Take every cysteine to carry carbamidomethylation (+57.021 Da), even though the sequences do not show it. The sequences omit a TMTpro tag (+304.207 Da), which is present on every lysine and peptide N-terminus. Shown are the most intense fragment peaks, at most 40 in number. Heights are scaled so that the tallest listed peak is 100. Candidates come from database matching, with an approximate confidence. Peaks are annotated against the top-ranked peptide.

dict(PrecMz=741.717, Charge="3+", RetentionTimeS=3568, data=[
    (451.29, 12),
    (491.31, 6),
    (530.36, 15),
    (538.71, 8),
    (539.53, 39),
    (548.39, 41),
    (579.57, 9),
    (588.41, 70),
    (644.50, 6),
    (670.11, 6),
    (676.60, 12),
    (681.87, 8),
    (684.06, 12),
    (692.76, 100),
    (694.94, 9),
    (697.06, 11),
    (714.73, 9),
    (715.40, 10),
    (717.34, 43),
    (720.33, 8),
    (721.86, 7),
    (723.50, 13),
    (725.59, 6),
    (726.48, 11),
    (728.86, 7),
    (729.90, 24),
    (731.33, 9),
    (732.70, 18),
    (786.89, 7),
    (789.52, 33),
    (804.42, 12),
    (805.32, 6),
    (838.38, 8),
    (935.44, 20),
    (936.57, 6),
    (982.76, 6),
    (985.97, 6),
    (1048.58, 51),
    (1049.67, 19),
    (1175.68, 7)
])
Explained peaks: {"y1": 451.29, "y2-H2O": 530.36, "y7-H3PO4^2+": 539.53, "y2": 548.39, "y7^2+": 588.41, "y3": 715.40, "b12-H3PO4^2+": 789.52, "b5": 804.42, "b5 isotope": 805.32, "b12^2+ or b13-H3PO4^2+": 838.38, "b6": 935.44, "b6 isotope": 936.57, "b7": 1048.58, "b7 isotope": 1049.67, "y7": 1175.68}
Shortlist:
1. AEEGLMLPPHES[+79.9663]PK (high)
Formula: C83[13C]14H158N19[15N]4O31PS; Calculated monoisotopic mass: 2222.1304 Da; Intensity explained: 49%; Bonds covered: 6 of 13; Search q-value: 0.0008

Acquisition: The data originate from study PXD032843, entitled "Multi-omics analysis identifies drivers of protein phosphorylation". This sample is of Mus musculus origin. Sample conditions: strain: Collaborative Cross strains (mixed in multiplex); material: kidney; treatment: fasted 6 hours; extract: Fe-NTA phosphopeptide enrichment; multiplexed samples: male and female mice of 58 Collaborative Cross strains plus pooled reference. The enzyme used for digestion was trypsin. Tandem mass spectra were obtained by CID. MS2 resolution: low (0.5 m/z tolerance).